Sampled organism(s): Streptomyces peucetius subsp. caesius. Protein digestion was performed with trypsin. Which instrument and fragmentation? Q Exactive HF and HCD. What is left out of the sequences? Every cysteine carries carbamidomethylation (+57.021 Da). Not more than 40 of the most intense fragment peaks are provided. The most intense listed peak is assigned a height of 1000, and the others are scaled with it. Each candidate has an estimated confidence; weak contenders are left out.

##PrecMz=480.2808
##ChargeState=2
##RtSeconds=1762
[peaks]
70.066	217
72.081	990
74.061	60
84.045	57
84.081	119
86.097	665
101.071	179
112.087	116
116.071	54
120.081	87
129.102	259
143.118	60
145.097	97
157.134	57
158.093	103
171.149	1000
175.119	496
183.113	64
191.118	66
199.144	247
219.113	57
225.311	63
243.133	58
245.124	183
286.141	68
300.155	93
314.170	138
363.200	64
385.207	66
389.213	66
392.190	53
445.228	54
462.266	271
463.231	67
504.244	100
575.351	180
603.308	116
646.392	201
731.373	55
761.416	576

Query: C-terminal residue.
Arginine, written R.

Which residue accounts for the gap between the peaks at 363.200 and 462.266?
Taking the difference yields 99.066, in agreement with valine (V), residue mass 99.068.

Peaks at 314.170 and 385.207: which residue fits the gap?
The residue mass of alanine (A) is 71.037, which matches the gap of 71.037.

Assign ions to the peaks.
171.149 is a2; 72.081 is imm(V); 86.097 is imm(L/I); 761.416 is y7; 175.119 is y1; 462.266 is y4; 199.144 is b2; 646.392 is y6; 575.351 is y5; 314.170 is b3; 112.087 is imm(R-NH3); 158.093 is y1-NH3; 300.155 is int DAI; 286.141 is int VDA; 385.207 is b4; 363.200 is y3; 74.061 is imm(T)

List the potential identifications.
* VVDAIVSTR	99%

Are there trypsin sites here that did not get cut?
Count: 0.

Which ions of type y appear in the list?
y1, y3, y4, y5, y6 and y7.

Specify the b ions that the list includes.
b2, b3 and b4.